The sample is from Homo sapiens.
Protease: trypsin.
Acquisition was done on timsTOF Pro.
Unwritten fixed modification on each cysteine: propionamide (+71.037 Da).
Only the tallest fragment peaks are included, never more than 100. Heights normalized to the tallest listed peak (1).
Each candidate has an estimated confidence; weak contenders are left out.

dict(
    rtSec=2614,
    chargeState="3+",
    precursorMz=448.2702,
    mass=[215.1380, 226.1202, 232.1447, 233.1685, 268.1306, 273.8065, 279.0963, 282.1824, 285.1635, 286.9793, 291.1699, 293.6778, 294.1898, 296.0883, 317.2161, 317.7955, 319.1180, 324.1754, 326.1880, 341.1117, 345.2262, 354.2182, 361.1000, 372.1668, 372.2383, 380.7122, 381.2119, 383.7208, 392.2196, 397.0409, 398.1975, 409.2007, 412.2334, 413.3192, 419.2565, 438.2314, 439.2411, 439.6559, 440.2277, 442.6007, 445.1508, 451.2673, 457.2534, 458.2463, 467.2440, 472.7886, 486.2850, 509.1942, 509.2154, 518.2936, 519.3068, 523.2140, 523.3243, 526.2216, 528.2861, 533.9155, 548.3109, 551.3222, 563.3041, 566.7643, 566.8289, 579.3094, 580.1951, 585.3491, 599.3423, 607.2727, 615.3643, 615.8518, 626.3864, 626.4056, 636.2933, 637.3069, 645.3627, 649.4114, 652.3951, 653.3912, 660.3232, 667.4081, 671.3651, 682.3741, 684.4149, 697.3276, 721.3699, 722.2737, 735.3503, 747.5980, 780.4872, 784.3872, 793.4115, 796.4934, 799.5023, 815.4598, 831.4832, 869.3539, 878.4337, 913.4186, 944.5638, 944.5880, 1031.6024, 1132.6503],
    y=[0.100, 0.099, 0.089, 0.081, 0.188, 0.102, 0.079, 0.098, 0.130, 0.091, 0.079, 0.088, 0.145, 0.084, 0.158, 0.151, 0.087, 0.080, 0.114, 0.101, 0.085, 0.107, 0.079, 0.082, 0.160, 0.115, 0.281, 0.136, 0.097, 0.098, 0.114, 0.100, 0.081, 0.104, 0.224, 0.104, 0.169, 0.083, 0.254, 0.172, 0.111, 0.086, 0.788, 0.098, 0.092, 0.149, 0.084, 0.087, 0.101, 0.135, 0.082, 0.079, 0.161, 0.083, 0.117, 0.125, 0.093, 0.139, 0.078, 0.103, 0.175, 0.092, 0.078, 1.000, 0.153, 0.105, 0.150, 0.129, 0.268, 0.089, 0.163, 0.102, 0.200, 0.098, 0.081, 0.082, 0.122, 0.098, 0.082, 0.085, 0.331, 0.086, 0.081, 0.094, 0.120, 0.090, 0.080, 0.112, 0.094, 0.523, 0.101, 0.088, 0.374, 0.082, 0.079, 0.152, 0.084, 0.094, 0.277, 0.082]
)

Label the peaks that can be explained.
457.2534  y4
585.3491  y5 +K
684.4149  y6 +V
831.4832  y7 +F
944.5638  y8 +I
472.7886  y8²⁺
1031.6024  y9 +S
1132.6503  y10 +T
566.8289  y10²⁺
439.2411  y4-H2O
440.2277  y4-NH3
381.2119  b4-H2O
645.3627  int(PTSIFV)

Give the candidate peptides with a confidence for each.
IPTSIFVKPQGR
Confidence: 99%
Lower-ranked matches: -

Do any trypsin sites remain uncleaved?
The peptide contains none.